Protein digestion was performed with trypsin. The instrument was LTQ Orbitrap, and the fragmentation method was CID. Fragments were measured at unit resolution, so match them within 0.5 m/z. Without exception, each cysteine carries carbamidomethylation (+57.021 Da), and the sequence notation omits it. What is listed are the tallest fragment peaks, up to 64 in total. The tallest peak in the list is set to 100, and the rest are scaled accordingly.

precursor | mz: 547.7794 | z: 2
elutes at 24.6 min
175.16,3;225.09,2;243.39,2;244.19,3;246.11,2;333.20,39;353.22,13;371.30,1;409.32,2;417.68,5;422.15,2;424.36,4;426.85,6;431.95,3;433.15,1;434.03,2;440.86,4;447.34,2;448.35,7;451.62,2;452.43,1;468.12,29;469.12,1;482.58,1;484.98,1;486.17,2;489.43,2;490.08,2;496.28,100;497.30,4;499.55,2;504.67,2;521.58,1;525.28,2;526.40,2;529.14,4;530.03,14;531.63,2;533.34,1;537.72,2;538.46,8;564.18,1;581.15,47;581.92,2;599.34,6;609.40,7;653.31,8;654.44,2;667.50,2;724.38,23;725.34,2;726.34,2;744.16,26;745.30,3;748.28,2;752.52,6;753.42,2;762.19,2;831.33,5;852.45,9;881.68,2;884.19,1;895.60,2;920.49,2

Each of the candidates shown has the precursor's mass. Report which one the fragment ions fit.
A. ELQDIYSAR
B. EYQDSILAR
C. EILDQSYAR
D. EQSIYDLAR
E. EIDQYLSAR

Choice A (ELQDIYSAR). Totals of matched b and y ions: 14 for A, 3 for B, 9 for C, 3 for D and 10 for E.

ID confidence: 0.99
Assignments: y1 (175.16) | y3 (333.20) | b3-H2O (353.22) | y7²⁺ (426.85) | b4-H2O (468.12) | b4 (486.17) | y4 (496.28) | y4 13C (497.30) | b5 (599.34) | y5 (609.40) | y6 (724.38) | y6 13C (725.34) | b7-H2O (831.33) | y7 (852.45)